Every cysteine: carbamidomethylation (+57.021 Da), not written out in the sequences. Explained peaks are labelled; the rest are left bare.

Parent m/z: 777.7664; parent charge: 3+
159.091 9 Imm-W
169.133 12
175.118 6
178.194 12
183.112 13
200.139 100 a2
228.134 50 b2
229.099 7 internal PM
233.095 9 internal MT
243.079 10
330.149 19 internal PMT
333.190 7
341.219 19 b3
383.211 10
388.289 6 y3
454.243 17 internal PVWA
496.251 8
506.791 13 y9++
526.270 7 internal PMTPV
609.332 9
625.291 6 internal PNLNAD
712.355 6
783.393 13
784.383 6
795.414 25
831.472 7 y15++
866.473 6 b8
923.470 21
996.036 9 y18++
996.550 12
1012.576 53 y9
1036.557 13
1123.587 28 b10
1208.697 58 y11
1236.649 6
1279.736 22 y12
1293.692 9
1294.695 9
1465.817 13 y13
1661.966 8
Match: NILPMTPVWAPVPNLNADLKK
Conf.: fairly high, 90%
PTMs: none
Formula: C108H175N27O28S
Error: -2.0 ppm
Explained intensity: 68%
Backbone bonds with an ion: 8 of 20
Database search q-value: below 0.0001
Protein: Protein transport protein Sec24B (SEC24B, O95487)
Organism: Homo sapiens
Order taken from the database: N1-I2, P4-T6, P7-V8, P11-V12, P13-D18, L19-K21

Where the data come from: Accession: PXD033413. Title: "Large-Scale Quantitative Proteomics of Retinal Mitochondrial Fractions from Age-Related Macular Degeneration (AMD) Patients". Biological source: Homo sapiens. Sample details: material: retinal pigment epithelium, organelle-enriched fraction; clinical group: early AMD (Minnesota Grading System stage 2). Peptides were generated by digestion with trypsin. Instrument | Orbitrap Fusion Lumos.